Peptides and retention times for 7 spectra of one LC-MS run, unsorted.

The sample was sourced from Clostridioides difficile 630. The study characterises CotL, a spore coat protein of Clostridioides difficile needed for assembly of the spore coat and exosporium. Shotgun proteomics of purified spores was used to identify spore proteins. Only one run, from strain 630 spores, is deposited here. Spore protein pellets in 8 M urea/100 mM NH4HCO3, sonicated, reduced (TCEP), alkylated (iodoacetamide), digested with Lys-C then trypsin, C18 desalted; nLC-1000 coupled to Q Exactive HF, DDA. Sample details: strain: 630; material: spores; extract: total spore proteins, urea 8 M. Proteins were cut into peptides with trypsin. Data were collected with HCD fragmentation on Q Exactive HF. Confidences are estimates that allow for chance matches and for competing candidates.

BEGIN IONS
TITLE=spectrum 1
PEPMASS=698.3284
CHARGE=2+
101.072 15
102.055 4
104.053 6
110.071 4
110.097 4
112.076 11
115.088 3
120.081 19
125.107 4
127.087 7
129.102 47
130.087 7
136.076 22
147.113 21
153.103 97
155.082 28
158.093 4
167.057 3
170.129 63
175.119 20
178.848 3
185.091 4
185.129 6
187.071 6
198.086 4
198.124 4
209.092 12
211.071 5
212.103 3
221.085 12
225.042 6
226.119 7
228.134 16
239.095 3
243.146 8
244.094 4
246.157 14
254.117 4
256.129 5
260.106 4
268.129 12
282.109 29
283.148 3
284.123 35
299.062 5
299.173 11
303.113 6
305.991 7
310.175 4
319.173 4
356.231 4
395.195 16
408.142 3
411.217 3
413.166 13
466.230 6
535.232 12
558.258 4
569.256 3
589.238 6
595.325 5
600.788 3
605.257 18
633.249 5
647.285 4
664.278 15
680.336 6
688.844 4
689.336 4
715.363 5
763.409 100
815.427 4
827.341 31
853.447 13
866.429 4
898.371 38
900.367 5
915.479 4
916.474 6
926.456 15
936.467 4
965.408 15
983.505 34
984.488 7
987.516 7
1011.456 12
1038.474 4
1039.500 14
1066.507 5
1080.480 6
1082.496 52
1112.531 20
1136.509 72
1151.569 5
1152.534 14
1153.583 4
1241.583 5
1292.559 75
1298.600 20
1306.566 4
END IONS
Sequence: PGEEGYPAYLGSR
Assignment confidence: 99%
Runners-up: none close
Ion assignments: imm(E) = 102.055 | a2 = 127.087 | imm(Y) = 136.076 | b2 = 155.082 | y1-NH3 = 158.093 | y1 = 175.119 | a3 = 256.129 | b3 = 284.123 | y3 = 319.173 | b4 = 413.166 | y5 = 595.325 | a6 = 605.257 | b6 = 633.249 | precursor-H2O++ = 689.336 | y7 = 763.409 | y8 = 926.456 | y9 = 983.505 | y10 = 1112.531 | y11 = 1241.583 | y12 = 1298.600
RT: 46.5 min

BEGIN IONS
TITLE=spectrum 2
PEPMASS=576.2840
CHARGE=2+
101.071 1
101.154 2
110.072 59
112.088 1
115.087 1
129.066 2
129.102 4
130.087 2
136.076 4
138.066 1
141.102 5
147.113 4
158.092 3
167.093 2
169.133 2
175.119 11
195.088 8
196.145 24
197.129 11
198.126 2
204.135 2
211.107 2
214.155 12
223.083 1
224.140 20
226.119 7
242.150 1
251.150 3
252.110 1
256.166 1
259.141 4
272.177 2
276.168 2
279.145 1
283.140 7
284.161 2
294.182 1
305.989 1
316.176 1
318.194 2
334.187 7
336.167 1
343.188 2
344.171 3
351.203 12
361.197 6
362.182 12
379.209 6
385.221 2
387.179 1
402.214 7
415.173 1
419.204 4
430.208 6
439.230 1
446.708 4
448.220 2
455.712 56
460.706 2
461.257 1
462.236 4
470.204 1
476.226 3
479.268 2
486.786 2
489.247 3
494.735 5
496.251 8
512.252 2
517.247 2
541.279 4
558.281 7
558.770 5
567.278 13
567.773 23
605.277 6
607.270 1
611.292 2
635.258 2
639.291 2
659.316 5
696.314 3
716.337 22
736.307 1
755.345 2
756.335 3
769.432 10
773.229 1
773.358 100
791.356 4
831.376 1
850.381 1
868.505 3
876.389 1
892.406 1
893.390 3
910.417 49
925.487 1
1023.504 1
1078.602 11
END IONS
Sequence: QLHGGYGYTR
Assignment confidence: 99%
Runners-up: none close
Ion assignments: a1 = 101.071 | imm(H) = 110.072 | imm(R-NH3) = 112.088 | imm(Y) = 136.076 | y1-NH3 = 158.092 | int(HG-CO) = 167.093 | y1 = 175.119 | int(HG) = 195.088 | a2 = 214.155 | b2-H2O = 224.140 | b2 = 242.150 | int(LH) = 251.150 | int(HGG) = 252.110 | y2-NH3 = 259.141 | y2 = 276.168 | b3-H2O = 361.197 | b3-NH3 = 362.182 | b3 = 379.209 | y7++ = 387.179 | int(HGGY) = 415.173 | b4-NH3 = 419.204 | y3 = 439.230 | y8-H2O++ = 446.708 | y8++ = 455.712 | b5-NH3 = 476.226 | y4 = 496.251 | y9++ = 512.252 | precursor-H2O++ = 567.278 | precursor-NH3++ = 567.773 | b6-NH3 = 639.291 | y5 = 659.316 | b7-NH3 = 696.314 | y6 = 716.337 | y7-H2O = 755.345 | y7-NH3 = 756.335 | y7 = 773.358 | y8-H2O = 892.406 | y8-NH3 = 893.390 | y8 = 910.417 | y9 = 1023.504
RT: 29.2 min

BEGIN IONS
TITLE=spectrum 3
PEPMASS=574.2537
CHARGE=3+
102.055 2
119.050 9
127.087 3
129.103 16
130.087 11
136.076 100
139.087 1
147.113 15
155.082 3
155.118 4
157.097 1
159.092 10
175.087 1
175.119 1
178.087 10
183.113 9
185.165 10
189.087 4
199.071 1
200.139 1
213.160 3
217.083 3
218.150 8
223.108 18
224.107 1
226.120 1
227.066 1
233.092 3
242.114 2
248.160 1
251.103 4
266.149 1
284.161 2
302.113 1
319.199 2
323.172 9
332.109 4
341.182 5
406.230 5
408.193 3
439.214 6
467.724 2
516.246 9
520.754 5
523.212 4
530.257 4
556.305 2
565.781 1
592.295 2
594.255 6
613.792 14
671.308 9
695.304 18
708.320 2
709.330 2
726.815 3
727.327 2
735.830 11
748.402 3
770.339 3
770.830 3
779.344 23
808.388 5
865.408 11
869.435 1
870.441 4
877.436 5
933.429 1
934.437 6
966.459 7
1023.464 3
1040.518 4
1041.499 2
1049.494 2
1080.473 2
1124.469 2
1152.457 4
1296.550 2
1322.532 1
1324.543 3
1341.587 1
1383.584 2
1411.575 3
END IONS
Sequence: YSEDWYERGESTAK
Assignment confidence: 99%
Runners-up: none close
Ion assignments: imm(E) = 102.055 | y1-H2O = 129.103 | y1-NH3 = 130.087 | imm(Y) = 136.076 | y1 = 147.113 | imm(W) = 159.092 | int(ST) = 189.087 | int(SE-H2O) = 199.071 | y2-H2O = 200.139 | int(SE) = 217.083 | y2 = 218.150 | a2 = 223.108 | b2-H2O = 233.092 | b2 = 251.103 | int(DW) = 302.113 | y3 = 319.199 | int(SED) = 332.109 | y4 = 406.230 | y9++ = 520.754 | y6 = 592.295 | y10++ = 613.792 | y11++ = 671.308 | y12-H2O++ = 726.815 | y12++ = 735.830 | y7 = 748.402 | y13-H2O++ = 770.339 | y13-NH3++ = 770.830 | y13++ = 779.344 | y8 = 877.436 | y9-NH3 = 1023.464
RT: 34.2 min

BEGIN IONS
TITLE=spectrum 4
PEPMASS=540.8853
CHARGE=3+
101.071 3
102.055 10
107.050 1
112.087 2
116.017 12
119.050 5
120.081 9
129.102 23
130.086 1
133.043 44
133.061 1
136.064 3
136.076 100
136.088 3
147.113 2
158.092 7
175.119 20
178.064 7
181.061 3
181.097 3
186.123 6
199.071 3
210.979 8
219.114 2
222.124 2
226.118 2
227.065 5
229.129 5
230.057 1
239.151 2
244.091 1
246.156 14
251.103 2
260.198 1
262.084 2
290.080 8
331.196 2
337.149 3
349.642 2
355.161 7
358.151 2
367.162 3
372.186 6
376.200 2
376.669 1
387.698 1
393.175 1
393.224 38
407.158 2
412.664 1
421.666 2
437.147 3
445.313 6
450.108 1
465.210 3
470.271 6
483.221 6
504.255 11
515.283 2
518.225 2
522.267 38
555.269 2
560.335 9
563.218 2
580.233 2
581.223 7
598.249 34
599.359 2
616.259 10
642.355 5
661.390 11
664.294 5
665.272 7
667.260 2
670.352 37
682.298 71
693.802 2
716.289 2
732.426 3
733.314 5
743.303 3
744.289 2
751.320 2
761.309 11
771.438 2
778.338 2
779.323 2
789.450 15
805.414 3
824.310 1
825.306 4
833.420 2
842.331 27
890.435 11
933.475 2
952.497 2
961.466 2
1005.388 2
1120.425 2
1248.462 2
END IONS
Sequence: EDKQDYC[+57.0215]C[+57.0215]EFAR
Assignment confidence: 99%
Runners-up: none close
Ion assignments: imm(Q) = 101.071 | a1 = 102.055 | imm(R-NH3) = 112.087 | imm(F) = 120.081 | imm(C(cam)) = 133.043 | imm(Y) = 136.076 | y1-NH3 = 158.092 | y1 = 175.119 | int(FA) = 219.114 | b2-H2O = 227.065 | y2-NH3 = 229.129 | int(QD) = 244.091 | y2 = 246.156 | int(C[+57.0215]E-CO) = 262.084 | int(C[+57.0215]E) = 290.080 | b3-H2O = 355.161 | int(DKQ) = 372.186 | y3-NH3 = 376.200 | y3 = 393.224 | int(QDY) = 407.158 | y6-H2O++ = 412.664 | y6++ = 421.666 | int(C[+57.0215]EF) = 437.147 | int(C[+57.0215]C[+57.0215]E) = 450.108 | b4-H2O = 483.221 | y4-H2O = 504.255 | y4 = 522.267 | b5-H2O = 598.249 | b5 = 616.259 | y5-H2O = 664.294 | y5-NH3 = 665.272 | y5 = 682.298 | b6-H2O = 761.309 | b6 = 779.323 | y6-H2O = 824.310 | y6-NH3 = 825.306 | y6 = 842.331 | y7 = 1005.388 | y8 = 1120.425 | y9 = 1248.462
RT: 29.4 min

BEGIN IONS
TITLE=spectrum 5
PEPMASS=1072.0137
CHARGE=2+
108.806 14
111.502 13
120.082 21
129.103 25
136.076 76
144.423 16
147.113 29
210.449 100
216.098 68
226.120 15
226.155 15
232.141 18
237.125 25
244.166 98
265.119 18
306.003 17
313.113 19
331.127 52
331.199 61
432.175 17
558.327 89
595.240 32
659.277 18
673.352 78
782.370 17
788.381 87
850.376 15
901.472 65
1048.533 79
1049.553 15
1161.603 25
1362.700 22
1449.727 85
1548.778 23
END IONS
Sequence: YTNTDVSSNLFIDN[+0.9840]NLSPK
Assignment confidence: 95%
Runners-up: YTNTDVSSNLFIDNN[+0.9840]LSPK (5%)
These differ only in where the modification sits.
Ion assignments for the leading candidate: imm(F) = 120.082 | y1-H2O = 129.103 | imm(Y) = 136.076 | y1 = 147.113 | int(TN) = 216.098 | y2-H2O = 226.155 | a2 = 237.125 | y2 = 244.166 | b2 = 265.119 | int(NTD-H2O) = 313.113 | int(NTD) = 331.127 | y3 = 331.199 | int(TNTD) = 432.175 | y5 = 558.327 | b5 = 595.240 | y6 = 673.352 | y7 = 788.381 | y8 = 901.472 | y9 = 1048.533 | y10 = 1161.603 | y12 = 1362.700 | y13 = 1449.727 | y14 = 1548.778
RT: 73.9 min

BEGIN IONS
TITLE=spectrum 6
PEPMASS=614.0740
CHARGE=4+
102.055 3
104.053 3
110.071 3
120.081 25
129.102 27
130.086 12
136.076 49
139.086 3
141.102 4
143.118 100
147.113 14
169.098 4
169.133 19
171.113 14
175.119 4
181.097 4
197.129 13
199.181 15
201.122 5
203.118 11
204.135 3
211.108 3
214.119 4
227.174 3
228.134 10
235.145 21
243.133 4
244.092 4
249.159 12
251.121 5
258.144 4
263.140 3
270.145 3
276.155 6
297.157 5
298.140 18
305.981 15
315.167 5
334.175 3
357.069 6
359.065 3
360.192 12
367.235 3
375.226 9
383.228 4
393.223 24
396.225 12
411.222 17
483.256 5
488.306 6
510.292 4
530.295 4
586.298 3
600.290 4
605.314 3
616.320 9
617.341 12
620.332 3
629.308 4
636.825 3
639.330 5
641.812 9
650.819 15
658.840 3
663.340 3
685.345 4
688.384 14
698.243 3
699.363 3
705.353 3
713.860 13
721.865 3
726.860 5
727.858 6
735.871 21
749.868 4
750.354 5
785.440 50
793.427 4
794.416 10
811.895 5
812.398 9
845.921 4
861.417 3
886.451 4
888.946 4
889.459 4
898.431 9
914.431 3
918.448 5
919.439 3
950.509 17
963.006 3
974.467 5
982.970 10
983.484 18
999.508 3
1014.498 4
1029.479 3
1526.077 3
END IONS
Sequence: [+57.0215]-LPVYFHGRPGGMTPTPAEIVEK
Assignment confidence: 90%
Runners-up: none close
Ion assignments: imm(E) = 102.055 | imm(M) = 104.053 | imm(H) = 110.071 | imm(F) = 120.081 | y1-H2O = 129.102 | y1-NH3 = 130.086 | imm(Y) = 136.076 | int(PA-CO) = 141.102 | a1 = 143.118 | y1 = 147.113 | int(PA) = 169.098 | int(PV-CO) = 169.133 | b1 = 171.113 | int(PV) = 197.129 | int(VY-CO) = 235.145 | int(EI) = 243.133 | y2-H2O = 258.144 | int(VY) = 263.140 | int(TPA) = 270.145 | y2 = 276.155 | int(PAE) = 298.140 | int(PVY) = 360.192 | b3 = 367.235 | y3 = 375.226 | y7++ = 393.223 | int(PAEI) = 411.222 | y4 = 488.306 | int(PAEIV) = 510.292 | b4 = 530.295 | y5 = 617.341 | y12++ = 636.825 | int(PAEIVE) = 639.330 | b12++ = 685.345 | y6 = 688.384 | y14-NH3++ = 705.353 | y14++ = 713.860 | b13-H2O++ = 726.860 | b13++ = 735.871 | y7 = 785.440 | y17++ = 888.946 | b18-H2O++ = 974.467 | b18++ = 983.484
RT: 66.5 min

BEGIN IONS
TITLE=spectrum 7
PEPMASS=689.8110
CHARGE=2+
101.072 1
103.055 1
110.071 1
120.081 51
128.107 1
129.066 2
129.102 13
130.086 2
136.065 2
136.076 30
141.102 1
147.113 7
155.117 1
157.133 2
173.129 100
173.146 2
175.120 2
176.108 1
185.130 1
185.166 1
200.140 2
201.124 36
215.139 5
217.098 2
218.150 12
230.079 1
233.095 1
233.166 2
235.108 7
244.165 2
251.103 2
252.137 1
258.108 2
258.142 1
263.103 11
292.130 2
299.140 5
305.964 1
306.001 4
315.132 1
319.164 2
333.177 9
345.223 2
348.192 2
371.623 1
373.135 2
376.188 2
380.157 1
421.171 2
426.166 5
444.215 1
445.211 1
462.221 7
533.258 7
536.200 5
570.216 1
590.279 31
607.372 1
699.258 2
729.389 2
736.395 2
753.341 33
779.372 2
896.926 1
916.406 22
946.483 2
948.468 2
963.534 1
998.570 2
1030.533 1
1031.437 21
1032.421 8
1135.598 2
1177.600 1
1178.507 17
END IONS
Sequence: SLFDYYGAEDAK
Assignment confidence: 99%
Runners-up: none close
Ion assignments: int(GA-CO) = 101.072 | imm(F) = 120.081 | int(GA) = 129.066 | y1-H2O = 129.102 | y1-NH3 = 130.086 | imm(Y) = 136.076 | y1 = 147.113 | a2 = 173.129 | y2-H2O = 200.140 | b2 = 201.124 | y2 = 218.150 | int(FD-CO) = 235.108 | int(GAE) = 258.108 | int(FD) = 263.103 | int(YGA) = 292.130 | y3 = 333.177 | b3 = 348.192 | int(GAED) = 373.135 | int(LFD) = 376.188 | int(YGAE) = 421.171 | int(FDY) = 426.166 | b4-H2O = 445.211 | y4 = 462.221 | y5 = 533.258 | y6 = 590.279 | y7 = 753.341 | y8 = 916.406 | y9 = 1031.437 | y10 = 1178.507
RT: 63.6 min